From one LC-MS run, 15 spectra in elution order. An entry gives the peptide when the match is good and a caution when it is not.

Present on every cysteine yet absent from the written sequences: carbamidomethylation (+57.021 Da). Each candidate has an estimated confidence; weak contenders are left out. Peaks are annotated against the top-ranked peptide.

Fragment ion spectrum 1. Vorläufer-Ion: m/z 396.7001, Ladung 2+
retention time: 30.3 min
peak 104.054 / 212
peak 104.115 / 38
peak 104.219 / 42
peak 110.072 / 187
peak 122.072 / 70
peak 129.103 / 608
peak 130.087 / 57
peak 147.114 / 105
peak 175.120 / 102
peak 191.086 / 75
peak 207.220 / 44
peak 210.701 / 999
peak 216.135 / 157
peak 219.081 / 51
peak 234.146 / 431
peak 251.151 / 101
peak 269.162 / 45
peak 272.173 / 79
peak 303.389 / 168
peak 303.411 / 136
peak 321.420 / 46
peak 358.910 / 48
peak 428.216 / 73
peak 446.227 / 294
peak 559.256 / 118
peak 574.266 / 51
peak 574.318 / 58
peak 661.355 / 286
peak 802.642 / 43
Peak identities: 147.114 y1 | 234.146 y2 | 446.227 y4 | 574.318 y5 | 661.355 y6 | 219.081 b2 | 559.256 b5 | 129.103 y1-H2O | 130.087 y1-NH3 | 216.135 y2-H2O | 428.216 y4-H2O | 191.086 a2 | 104.054 imm M
ID: MSKPDSK (95%)
Theoretical neutral mass: 791.3847 Da; Precursor error: +1.1 ppm; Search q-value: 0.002

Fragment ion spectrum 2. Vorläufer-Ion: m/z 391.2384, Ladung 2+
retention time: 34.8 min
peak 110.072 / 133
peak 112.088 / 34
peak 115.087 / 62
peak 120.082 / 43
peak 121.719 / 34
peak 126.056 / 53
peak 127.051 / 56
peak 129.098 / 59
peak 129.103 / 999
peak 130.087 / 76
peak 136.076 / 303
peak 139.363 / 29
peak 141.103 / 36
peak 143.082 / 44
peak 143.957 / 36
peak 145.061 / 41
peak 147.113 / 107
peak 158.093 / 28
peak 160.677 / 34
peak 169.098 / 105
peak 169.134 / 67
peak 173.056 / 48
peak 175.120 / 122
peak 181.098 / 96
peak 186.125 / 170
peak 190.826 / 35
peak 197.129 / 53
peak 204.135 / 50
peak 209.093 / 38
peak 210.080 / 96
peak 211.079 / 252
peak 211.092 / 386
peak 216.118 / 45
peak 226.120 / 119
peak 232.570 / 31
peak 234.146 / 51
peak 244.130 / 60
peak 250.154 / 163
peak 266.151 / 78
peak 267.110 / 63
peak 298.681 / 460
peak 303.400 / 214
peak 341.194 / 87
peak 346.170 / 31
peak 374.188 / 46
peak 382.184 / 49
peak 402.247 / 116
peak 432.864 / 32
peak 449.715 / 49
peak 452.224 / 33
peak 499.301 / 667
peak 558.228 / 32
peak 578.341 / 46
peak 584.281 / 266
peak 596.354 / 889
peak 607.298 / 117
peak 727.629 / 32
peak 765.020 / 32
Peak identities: 175.120 y1 | 402.247 y4 | 499.301 y5 | 250.154 y5²⁺ | 596.354 y6 | 298.681 y6²⁺ | 186.125 b2 | 158.093 y1-NH3 | 169.098 b2-NH3 | 266.151 b3-NH3 | 112.088 imm R-NH3
ID: GKPPGVAR (65%)

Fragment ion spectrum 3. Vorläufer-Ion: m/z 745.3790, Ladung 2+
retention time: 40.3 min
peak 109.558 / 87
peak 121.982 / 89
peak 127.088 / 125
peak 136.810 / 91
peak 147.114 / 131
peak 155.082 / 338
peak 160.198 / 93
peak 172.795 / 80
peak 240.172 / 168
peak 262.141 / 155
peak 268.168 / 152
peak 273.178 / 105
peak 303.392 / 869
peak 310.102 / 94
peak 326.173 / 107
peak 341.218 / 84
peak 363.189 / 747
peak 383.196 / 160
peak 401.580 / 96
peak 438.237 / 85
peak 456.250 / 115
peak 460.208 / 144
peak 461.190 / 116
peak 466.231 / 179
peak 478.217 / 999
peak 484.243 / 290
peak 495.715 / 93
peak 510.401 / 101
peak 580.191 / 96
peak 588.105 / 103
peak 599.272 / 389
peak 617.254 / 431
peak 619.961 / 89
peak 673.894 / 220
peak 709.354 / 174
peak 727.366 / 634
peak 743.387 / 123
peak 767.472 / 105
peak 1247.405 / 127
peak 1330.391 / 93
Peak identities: none
ID: no reliable match

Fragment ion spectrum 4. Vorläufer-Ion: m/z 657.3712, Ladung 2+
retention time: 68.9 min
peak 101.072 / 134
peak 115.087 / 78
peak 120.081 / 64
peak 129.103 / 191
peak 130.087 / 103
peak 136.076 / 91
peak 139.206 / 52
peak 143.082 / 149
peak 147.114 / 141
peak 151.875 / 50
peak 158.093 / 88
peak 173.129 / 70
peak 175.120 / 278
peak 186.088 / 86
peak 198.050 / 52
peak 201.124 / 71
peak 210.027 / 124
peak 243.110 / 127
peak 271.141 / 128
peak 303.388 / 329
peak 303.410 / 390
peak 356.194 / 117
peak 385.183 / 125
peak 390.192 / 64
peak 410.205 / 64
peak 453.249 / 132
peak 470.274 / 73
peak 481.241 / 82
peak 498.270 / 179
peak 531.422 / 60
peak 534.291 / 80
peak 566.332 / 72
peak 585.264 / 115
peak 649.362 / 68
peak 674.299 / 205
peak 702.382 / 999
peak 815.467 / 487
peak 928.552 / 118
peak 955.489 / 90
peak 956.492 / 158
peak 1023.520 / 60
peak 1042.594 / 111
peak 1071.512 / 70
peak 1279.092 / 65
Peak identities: none
ID: no reliable match

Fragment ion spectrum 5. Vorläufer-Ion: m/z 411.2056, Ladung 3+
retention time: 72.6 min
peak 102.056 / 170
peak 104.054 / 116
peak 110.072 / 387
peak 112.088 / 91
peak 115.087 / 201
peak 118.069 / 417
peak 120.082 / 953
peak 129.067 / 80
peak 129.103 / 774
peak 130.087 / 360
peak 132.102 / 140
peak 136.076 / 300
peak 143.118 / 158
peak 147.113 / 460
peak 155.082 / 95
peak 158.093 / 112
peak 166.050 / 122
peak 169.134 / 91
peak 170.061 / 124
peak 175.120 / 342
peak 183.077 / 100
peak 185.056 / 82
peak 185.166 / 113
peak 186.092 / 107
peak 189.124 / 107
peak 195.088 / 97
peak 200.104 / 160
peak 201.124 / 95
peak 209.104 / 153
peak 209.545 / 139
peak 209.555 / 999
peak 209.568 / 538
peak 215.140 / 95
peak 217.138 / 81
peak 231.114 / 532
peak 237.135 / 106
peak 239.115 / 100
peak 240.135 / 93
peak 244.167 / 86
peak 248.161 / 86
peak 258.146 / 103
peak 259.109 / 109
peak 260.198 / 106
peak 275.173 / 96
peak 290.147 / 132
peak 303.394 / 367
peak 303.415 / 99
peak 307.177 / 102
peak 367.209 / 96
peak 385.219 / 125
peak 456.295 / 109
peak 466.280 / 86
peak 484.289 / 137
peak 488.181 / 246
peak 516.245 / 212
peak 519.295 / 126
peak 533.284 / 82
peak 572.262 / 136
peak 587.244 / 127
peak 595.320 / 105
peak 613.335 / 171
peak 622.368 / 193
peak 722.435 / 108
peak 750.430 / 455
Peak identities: 147.113 y1 | 248.161 y2 | 385.219 y3 | 484.289 y4 | 613.335 y5 | 129.103 y1-H2O | 130.087 y1-NH3 | 367.209 y3-H2O | 466.280 y4-H2O | 595.320 y5-H2O | 259.109 b2-NH3 | 488.181 b4-H2O | 102.056 imm E | 110.072 imm H | 120.082 imm F
ID: QFDDLEVHTK (98%)
Theoretical neutral mass: 1230.5881 Da; Precursor error: +5.6 ppm; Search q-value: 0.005

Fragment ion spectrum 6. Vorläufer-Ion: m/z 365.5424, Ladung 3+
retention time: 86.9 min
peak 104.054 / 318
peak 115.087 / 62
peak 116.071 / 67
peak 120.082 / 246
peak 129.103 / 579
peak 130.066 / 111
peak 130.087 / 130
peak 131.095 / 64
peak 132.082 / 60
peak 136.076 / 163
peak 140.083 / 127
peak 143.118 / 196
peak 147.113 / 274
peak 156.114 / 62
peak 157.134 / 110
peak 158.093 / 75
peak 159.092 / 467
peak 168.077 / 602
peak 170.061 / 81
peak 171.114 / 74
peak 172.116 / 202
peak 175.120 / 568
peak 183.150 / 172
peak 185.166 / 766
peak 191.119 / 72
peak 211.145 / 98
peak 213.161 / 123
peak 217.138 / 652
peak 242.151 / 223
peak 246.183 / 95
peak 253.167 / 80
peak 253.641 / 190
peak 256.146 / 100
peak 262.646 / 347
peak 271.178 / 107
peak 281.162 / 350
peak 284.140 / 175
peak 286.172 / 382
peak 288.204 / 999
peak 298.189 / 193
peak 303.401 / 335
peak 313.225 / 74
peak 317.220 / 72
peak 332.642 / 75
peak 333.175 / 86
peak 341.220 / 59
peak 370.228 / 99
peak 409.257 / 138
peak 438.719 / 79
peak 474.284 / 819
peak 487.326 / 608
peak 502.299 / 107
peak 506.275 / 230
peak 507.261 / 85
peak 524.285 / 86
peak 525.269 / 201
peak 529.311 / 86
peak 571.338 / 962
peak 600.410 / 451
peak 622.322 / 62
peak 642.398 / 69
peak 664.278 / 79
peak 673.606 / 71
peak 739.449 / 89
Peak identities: none
ID: no peptide assigned

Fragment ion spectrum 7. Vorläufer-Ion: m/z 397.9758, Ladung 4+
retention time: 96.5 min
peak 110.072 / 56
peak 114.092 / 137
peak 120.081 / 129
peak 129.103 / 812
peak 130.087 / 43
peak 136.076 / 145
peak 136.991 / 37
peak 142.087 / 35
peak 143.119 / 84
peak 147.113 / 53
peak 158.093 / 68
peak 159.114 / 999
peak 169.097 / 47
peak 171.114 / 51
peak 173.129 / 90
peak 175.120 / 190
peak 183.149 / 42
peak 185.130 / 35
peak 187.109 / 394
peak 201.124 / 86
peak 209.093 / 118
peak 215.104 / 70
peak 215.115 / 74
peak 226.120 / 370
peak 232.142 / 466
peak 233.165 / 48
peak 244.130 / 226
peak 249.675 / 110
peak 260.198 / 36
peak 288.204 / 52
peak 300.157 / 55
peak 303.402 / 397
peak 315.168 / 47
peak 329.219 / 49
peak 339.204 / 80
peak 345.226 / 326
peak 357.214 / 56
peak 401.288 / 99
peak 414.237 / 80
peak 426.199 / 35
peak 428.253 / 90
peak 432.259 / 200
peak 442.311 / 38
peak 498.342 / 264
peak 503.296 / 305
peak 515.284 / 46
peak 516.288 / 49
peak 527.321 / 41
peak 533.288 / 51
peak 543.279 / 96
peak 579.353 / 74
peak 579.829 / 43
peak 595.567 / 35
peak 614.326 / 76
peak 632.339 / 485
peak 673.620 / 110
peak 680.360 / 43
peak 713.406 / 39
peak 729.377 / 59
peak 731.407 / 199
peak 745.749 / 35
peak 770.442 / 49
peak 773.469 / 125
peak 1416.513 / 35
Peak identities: none
ID: no reliable match

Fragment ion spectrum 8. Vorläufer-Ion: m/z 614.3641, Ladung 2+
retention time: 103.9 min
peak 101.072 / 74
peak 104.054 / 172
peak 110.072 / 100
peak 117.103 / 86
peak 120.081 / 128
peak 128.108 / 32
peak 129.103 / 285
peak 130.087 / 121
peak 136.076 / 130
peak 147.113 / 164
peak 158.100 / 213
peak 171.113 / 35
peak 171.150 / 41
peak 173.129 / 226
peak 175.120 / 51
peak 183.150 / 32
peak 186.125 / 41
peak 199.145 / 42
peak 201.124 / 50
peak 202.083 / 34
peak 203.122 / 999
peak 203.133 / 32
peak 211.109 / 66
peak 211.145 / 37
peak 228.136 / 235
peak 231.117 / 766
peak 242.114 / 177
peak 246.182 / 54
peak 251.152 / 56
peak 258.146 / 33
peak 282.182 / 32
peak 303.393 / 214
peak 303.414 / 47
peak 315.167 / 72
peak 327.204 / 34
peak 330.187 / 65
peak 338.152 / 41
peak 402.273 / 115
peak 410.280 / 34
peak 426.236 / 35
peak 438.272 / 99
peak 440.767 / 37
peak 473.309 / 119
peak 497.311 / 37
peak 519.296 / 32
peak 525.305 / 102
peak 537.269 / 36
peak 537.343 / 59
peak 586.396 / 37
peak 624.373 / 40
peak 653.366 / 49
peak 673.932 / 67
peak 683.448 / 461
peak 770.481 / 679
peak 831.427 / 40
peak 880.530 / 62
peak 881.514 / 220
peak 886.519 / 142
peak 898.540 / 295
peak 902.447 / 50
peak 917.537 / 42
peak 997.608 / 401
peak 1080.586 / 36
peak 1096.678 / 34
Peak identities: none
ID: no confident match

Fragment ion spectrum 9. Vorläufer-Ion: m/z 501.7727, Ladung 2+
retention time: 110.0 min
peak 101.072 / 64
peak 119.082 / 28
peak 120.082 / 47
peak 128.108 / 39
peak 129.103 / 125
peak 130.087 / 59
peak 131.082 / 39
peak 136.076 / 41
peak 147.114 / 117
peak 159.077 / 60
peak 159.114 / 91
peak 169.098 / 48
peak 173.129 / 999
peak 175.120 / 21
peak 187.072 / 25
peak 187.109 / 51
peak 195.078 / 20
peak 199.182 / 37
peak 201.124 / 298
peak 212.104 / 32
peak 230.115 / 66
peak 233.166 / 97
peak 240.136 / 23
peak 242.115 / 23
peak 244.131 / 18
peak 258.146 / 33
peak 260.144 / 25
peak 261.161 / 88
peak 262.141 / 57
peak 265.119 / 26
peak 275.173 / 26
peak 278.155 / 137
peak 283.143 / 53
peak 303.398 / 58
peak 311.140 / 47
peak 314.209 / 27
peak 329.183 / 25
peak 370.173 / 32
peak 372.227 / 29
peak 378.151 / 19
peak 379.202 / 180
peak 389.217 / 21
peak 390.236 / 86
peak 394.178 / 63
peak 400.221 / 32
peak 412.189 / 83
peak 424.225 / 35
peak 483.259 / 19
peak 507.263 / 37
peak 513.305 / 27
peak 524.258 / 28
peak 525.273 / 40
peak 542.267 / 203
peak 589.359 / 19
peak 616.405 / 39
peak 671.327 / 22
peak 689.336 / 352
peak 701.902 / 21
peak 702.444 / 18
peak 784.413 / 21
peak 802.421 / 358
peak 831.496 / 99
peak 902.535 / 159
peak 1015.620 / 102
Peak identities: none
ID: unassigned
Some peaks fit a peptide that may have been co-isolated: VSATQLASQLIKDK (3+), giving 147.114 y1 | 187.109 b2 | 258.146 b3 | 262.141 y2 | 390.236 y3 | 616.405 y5 | 831.496 y7 | 902.535 y8 | 1015.620 y9

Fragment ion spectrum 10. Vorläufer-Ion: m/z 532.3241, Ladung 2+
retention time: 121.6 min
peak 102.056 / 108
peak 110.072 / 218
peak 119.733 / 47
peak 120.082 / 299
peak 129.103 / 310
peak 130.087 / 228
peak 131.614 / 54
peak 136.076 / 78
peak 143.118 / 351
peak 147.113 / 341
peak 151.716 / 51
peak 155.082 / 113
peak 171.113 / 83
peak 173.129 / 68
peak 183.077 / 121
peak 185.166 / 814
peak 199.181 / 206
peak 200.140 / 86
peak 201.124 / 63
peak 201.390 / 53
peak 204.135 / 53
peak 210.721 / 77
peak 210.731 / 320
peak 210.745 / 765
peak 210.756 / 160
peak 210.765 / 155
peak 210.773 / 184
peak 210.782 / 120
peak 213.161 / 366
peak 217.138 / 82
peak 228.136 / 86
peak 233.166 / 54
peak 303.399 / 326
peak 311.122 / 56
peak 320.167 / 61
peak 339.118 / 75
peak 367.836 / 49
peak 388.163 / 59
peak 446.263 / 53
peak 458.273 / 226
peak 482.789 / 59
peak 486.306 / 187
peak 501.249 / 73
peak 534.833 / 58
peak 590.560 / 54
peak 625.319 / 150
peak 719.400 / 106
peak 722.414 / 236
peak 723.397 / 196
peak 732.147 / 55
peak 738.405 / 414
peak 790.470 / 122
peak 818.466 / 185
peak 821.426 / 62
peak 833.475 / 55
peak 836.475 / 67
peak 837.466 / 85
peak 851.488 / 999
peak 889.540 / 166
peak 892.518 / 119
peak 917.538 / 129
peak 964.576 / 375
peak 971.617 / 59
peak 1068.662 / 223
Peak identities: none
ID: no peptide assigned

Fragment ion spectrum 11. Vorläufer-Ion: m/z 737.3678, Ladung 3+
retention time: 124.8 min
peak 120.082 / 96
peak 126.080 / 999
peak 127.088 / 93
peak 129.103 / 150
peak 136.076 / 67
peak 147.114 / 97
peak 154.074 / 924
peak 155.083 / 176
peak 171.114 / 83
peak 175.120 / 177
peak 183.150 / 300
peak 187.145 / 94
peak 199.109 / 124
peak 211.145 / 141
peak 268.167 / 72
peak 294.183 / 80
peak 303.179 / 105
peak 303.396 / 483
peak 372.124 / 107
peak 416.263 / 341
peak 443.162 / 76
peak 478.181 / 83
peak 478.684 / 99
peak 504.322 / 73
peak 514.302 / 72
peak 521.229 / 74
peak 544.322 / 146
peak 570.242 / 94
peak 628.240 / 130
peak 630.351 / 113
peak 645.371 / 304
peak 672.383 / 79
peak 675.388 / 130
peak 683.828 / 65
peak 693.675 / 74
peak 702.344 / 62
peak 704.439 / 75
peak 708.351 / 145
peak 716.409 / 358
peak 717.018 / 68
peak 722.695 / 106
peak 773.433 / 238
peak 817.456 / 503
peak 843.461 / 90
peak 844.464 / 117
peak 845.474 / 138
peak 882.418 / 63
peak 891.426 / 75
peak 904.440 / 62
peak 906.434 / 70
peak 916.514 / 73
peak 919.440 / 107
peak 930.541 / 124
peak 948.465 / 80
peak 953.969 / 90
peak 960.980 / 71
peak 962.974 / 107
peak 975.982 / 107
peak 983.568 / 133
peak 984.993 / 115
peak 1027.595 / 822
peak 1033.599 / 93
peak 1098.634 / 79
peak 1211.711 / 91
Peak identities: none
ID: no reliable match

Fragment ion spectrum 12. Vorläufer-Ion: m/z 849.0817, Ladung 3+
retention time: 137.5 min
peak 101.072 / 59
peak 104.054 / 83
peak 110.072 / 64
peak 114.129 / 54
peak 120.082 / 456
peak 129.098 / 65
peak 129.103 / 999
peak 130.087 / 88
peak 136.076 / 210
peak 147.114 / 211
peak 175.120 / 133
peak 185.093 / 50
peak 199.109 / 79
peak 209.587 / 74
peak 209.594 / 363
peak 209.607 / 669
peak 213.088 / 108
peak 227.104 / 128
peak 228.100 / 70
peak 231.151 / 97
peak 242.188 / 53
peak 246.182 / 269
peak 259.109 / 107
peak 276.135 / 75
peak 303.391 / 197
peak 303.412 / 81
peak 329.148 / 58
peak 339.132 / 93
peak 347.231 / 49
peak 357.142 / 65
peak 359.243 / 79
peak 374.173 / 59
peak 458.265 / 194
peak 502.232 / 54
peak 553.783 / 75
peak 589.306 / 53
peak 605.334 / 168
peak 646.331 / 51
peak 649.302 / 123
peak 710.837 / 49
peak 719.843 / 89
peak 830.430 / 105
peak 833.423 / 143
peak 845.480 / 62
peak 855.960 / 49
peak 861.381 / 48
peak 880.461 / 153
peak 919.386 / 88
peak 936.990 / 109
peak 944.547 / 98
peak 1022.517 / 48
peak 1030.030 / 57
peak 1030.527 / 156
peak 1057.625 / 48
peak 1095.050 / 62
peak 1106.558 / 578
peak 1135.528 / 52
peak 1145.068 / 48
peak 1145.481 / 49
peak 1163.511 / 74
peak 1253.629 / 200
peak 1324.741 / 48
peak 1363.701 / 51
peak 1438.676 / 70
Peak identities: none
ID: not identified

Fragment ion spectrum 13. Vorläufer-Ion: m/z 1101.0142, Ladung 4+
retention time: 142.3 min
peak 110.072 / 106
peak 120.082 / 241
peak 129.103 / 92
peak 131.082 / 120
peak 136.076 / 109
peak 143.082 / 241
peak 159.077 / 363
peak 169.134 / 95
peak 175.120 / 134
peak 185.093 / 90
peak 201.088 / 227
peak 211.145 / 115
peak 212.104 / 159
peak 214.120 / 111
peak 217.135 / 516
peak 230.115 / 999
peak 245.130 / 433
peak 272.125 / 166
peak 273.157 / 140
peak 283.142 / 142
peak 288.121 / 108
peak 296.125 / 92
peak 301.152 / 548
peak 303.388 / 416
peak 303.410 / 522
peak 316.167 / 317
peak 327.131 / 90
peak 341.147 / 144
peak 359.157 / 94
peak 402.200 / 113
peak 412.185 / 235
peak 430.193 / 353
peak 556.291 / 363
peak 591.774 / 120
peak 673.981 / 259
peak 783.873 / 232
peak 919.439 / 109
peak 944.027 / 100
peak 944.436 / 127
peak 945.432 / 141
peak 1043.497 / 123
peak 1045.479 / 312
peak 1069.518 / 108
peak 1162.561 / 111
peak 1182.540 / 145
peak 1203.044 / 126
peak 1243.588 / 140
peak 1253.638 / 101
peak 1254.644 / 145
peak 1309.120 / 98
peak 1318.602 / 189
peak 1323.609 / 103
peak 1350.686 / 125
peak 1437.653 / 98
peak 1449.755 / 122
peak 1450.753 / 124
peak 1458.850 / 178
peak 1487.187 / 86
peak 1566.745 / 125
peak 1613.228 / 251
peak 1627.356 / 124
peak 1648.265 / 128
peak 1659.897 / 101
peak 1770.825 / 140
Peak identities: none
ID: unknown

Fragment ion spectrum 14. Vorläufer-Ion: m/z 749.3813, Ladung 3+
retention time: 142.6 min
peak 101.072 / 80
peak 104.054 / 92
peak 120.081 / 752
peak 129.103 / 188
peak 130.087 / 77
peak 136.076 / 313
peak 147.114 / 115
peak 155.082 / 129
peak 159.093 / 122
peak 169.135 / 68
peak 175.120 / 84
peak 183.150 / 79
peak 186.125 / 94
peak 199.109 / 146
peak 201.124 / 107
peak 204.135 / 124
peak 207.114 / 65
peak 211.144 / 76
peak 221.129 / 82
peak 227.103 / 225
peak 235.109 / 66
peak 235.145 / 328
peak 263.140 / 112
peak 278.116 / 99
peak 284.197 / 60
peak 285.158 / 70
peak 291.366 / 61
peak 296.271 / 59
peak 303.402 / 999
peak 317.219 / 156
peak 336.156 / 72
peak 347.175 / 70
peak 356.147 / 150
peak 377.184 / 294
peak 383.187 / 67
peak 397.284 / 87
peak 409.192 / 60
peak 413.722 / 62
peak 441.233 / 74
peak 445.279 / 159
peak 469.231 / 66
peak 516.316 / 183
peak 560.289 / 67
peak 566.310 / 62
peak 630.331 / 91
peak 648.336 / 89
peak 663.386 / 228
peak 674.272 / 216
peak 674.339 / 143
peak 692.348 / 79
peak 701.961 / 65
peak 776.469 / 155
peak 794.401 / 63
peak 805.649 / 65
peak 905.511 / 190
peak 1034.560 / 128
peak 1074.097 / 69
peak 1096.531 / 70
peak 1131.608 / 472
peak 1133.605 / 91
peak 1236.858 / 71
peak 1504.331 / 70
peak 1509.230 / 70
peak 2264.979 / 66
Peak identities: none
ID: no peptide assigned

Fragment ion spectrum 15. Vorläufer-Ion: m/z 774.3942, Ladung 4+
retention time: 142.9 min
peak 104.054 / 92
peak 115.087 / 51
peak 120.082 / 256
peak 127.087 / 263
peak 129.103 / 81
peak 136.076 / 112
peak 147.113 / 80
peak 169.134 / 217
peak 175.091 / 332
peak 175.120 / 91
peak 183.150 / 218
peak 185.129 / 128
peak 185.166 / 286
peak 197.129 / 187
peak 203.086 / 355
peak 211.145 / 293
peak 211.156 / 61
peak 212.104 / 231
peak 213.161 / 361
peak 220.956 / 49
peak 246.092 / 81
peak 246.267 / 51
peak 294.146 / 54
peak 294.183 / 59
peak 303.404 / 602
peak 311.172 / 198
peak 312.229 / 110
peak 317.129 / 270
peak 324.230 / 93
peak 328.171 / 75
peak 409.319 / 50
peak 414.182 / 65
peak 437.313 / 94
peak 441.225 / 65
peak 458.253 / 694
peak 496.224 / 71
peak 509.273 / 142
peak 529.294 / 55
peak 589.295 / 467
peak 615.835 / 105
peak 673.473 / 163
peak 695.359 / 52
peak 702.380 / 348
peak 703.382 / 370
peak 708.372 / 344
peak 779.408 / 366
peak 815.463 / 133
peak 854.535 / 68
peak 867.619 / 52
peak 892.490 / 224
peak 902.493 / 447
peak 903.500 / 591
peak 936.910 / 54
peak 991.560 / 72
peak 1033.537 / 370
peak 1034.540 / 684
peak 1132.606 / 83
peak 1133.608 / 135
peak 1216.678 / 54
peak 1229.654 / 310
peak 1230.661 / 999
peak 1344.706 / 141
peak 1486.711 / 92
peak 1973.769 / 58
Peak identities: none
ID: no reliable match

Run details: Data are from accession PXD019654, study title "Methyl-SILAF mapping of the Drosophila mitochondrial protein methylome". Derived from Drosophila melanogaster. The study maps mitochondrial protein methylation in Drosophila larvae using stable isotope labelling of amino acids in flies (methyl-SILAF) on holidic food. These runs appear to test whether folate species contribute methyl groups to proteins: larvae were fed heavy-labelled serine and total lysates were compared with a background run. Enzyme: trypsin. Tandem mass spectra were obtained by HCD.